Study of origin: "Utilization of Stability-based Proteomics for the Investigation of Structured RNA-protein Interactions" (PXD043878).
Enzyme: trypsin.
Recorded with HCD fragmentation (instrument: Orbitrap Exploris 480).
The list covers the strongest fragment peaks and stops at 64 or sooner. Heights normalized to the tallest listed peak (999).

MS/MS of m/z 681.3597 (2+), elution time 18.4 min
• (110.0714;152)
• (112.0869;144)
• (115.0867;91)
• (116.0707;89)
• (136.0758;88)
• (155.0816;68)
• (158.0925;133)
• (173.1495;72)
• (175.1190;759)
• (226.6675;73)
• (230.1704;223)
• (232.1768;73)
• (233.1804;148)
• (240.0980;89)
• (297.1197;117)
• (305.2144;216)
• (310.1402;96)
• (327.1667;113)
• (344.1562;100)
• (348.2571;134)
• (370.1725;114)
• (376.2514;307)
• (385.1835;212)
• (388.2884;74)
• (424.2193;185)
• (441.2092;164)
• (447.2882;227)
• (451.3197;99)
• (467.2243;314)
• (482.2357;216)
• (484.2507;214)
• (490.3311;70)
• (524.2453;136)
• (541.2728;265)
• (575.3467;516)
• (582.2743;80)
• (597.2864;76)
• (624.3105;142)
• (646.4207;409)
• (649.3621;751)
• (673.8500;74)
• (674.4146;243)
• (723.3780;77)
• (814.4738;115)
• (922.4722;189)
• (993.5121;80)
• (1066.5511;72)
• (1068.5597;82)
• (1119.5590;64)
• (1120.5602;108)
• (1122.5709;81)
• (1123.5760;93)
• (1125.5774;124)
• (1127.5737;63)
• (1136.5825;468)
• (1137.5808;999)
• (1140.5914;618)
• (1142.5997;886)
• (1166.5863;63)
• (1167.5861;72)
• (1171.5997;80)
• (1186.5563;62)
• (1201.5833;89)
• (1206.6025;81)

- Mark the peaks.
  y1 +R: 175.1190
y4 +PPD: 484.2507
y5 +G: 541.2728
b1 +[TMTpro]-A: 376.2514
b2 +A: 447.2882
b3 +Q: 575.3467
b4 +V: 674.4146
y1-NH3: 158.0925
y3-NH3: 370.1725
y4-NH3: 467.2243
y5-NH3: 524.2453
y6-CH4SO: 624.3105
y7-CH4SO: 723.3780
y7-H2O^2: 385.1835
y9-CH4SO: 922.4722
b6-CH4SO: 814.4738
a1: 348.2571
a4: 646.4207
p-CH4SO^2: 649.3621
int(PPD): 310.1402
R-NH3 immonium: 112.0869
whole tag: 305.2144

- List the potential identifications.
  [TMTpro]-AAQVM[Oxidation]GPPDR [0.99]

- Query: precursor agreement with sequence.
  Referenced to the computed m/z of 681.3620, the error is -3.3 ppm.

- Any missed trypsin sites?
  Missed cleavages: none.

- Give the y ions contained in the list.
  y1, y4 and y5.

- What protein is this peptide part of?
  Far upstream element-binding protein 3 (FUBP3, Q96I24), residues 300 to 309.